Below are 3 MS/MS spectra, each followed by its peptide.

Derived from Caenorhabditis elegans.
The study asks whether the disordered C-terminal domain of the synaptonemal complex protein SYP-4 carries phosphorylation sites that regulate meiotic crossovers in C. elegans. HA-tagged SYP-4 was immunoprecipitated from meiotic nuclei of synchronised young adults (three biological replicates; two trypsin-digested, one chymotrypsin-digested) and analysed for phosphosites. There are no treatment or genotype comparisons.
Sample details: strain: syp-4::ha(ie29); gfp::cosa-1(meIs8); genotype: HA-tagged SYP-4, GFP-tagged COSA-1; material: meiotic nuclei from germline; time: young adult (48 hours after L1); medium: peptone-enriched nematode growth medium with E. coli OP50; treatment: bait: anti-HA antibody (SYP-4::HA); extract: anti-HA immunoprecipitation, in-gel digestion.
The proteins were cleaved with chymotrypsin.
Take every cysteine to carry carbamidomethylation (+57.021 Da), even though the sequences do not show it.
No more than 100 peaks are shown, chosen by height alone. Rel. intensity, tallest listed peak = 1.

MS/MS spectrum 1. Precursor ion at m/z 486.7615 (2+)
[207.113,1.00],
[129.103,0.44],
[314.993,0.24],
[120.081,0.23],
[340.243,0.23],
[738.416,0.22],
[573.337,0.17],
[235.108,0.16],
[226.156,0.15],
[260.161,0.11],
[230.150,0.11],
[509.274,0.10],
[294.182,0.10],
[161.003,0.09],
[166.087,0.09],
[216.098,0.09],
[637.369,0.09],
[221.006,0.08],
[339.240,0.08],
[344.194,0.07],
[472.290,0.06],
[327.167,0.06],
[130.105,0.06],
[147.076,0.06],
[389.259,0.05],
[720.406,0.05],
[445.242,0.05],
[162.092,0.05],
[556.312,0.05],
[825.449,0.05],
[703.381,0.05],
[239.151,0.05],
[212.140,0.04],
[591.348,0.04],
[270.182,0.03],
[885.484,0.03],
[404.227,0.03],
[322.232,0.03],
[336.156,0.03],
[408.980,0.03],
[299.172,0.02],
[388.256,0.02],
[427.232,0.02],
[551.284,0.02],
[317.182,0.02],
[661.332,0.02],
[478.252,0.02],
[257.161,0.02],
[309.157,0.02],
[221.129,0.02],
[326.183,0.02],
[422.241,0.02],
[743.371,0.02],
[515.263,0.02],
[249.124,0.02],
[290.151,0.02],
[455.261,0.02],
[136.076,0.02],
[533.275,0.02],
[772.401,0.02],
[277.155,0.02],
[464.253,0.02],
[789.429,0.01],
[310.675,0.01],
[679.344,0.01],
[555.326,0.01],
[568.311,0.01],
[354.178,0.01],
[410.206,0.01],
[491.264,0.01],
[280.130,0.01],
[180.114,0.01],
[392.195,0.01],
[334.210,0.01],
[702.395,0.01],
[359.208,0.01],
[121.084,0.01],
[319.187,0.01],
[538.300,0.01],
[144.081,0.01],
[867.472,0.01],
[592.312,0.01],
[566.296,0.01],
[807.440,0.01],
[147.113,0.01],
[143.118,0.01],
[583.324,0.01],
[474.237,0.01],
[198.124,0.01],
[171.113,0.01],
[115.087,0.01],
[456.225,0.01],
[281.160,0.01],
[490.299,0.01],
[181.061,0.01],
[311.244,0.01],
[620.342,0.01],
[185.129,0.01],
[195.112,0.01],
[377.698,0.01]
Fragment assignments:
* 166.09 = y1 +F
* 294.18 = y2 +K
* 422.24 = y3 +Q
* 509.27 = y4 +S
* 637.37 = y5 +K
* 319.19 = y5^2
* 738.42 = y6 +T
* 885.48 = y7 +F
* 235.11 = b2 +SF
* 336.16 = b3 +T
* 464.25 = b4 +K
* 551.28 = b5 +S
* 679.34 = b6 +Q
* 807.44 = b7 +K
* 404.23 = b7^2
* 277.16 = y2-17
* 491.26 = y4-18
* 620.34 = y5-17
* 310.68 = y5-17^2
* 720.41 = y6-18
* 867.47 = y7-18
* 533.28 = b5-18
* 661.33 = b6-18
* 789.43 = b7-18
* 207.11 = a2
* 478.25 = prec-17^2
* 212.14 = int. TK-18
* 216.10 = int. SQ
* 221.13 = int. FT-28
* 230.15 = int. TK
* 249.12 = int. FT
* 257.16 = int. QK
* 299.17 = int. TKS-18
* 317.18 = int. TKS
* 326.18 = int. KSQ-18
* 344.19 = int. KSQ
* 445.24 = int. TKSQ
* 472.29 = int. KSQK
* 120.08 = imm F
* 121.08 = imm F iso1
Peptide call: SFTKSQKF
Probability correct: 0.99
Precursor error: +0.8 ppm
Neutral mass: 971.508 Da
Residues whose order the peaks leave open: none

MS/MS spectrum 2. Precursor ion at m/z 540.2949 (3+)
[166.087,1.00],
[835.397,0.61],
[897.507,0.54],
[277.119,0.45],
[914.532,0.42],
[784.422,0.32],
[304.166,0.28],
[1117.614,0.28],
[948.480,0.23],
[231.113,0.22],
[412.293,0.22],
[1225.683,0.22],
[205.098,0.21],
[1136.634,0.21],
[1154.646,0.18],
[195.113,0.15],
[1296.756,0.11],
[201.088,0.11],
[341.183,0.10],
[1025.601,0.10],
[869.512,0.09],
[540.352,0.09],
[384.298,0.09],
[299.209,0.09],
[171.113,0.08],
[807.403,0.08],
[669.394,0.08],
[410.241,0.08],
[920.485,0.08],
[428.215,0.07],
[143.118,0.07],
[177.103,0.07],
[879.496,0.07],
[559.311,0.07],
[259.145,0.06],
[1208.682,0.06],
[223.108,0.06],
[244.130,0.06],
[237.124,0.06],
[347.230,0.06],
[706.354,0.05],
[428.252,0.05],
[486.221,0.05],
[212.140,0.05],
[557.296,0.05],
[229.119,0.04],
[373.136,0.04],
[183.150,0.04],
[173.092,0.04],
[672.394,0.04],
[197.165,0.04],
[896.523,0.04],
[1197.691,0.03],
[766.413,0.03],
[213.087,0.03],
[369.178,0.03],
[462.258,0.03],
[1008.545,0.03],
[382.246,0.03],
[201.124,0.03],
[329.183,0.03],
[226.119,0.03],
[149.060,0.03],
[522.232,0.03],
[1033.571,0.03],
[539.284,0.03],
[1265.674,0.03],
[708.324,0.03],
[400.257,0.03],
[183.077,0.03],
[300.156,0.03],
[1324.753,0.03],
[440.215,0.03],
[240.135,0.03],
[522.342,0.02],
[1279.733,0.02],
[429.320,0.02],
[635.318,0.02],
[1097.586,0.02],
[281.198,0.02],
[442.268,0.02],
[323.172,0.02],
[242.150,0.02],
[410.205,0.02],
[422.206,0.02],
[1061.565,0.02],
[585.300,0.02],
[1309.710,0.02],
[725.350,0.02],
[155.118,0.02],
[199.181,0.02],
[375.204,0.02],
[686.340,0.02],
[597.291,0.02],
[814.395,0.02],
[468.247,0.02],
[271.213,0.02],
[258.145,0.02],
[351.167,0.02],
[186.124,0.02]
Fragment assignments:
* 166.09 = y1 +F
* 186.12 = b2 +KG
* 299.21 = b3 +L
* 412.29 = b4 +I
* 669.39 = b6 +QE
* 784.42 = b7 +D
* 897.51 = b8 +L
* 1025.60 = b9 +K
* 1154.65 = b10 +E
* 1225.68 = b11 +A
* 1324.75 = b12 +V
* 277.12 = y2-18
* 281.20 = b3-18
* 522.34 = b5-18
* 766.41 = b7-18
* 879.50 = b8-18
* 1136.63 = b10-18
* 271.21 = a3
* 384.30 = a4
* 869.51 = a8
* 1197.69 = a11
* 1296.76 = a12
* 300.16 = int. EAV
* 329.18 = int. KEA
* 373.14 = int. QED
* 428.25 = int. KEAV
* 442.27 = int. LKEA
* 486.22 = int. IQED
Peptide call: KGLIQEDLKEAVEF
Probability correct: 0.99
Precursor error: +0.9 ppm
Neutral mass: 1617.863 Da
Residues whose order the peaks leave open: K1-G2, Q5-E6

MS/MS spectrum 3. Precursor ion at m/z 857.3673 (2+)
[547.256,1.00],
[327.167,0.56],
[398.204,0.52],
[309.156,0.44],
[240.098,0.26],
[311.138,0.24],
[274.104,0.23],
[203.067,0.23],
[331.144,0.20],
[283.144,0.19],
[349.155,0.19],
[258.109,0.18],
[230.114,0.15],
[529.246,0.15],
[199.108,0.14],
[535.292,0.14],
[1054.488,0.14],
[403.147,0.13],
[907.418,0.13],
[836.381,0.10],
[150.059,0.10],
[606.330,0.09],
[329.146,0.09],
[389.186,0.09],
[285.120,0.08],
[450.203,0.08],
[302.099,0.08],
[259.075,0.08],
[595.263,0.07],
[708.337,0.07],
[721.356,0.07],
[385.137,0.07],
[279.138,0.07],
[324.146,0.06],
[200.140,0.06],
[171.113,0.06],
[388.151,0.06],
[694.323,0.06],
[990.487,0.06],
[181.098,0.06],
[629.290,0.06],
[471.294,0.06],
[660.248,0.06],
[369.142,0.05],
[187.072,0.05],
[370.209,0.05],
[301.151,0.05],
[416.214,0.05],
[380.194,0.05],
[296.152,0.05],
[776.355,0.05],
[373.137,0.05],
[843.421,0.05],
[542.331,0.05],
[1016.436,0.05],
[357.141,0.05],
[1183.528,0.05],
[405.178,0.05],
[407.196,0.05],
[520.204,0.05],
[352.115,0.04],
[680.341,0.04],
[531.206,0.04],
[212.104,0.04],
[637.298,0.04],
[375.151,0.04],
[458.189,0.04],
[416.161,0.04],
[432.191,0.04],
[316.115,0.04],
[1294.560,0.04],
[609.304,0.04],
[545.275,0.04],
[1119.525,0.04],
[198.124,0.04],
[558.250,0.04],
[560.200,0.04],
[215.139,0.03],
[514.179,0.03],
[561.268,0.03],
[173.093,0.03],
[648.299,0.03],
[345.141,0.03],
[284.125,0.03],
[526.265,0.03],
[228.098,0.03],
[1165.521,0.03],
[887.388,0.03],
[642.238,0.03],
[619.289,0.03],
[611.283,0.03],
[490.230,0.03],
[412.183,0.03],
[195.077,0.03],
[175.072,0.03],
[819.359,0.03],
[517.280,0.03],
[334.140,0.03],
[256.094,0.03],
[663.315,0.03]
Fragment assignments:
* 279.14 = y2 +M[+15.9949]L
* 407.20 = y3 +Q
* 535.29 = y4 +K
* 606.33 = y5 +A
* 721.36 = y6 +D
* 836.38 = y7 +D
* 907.42 = y8 +A
* 1054.49 = y9 +F
* 1183.53 = y10 +E
* 203.07 = b2 +SD
* 274.10 = b3 +A
* 403.15 = b4 +E
* 531.21 = b5 +Q
* 660.25 = b6 +E
* 215.14 = y2-64
* 389.19 = y3-18
* 471.29 = y4-64
* 517.28 = y4-18
* 542.33 = y5-64
* 819.36 = y7-17
* 843.42 = y8-64
* 990.49 = y9-64
* 1165.52 = y10-18
* 1294.56 = y11-17
* 256.09 = b3-18
* 385.14 = b4-18
* 514.18 = b5-17
* 642.24 = b6-18
* 175.07 = a2
* 375.15 = a4
Peptide call: SDAEQEFADDAKQM[+15.9949]L
Probability correct: 0.99
Precursor error: +0.1 ppm
Neutral mass: 1712.720 Da
Residues whose order the peaks leave open: S1-D2, M14-L15